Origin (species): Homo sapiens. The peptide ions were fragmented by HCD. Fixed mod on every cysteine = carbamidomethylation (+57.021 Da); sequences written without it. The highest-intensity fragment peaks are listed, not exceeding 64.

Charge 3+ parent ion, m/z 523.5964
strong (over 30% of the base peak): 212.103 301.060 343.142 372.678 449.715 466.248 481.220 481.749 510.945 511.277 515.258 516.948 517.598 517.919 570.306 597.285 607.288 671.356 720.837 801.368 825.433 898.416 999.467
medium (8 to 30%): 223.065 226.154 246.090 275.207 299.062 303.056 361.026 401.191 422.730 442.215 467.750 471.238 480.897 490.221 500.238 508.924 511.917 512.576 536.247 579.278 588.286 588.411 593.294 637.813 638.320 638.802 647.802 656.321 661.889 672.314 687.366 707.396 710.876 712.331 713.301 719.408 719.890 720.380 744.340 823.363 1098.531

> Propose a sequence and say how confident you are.
KPNMVTPGHACTQK
Certainty: confident

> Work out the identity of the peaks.
ion	m/z
y4	536.247
y5	607.288
y6	744.340
y6^2	372.678
y7	801.368
y7^2	401.191
y8	898.416
y8^2	449.715
y9	999.467
y9^2	500.238
y10	1098.531
y12^2	672.314
y13^2	720.837
y13^3	480.897
b2	226.154
b4	471.238
b5	570.306
b6	671.356
b8	825.433
b9^2	481.749
b11^2	597.285
b12^2	647.802
y13-NH3^2	712.331
b11-H2O^2	588.286
b12-H2O^2	638.802
prec-H2O^3	517.598
prec-NH3^3	517.919
int PN	212.103
int NM	246.090
int PNM	343.142
int PNMV	442.215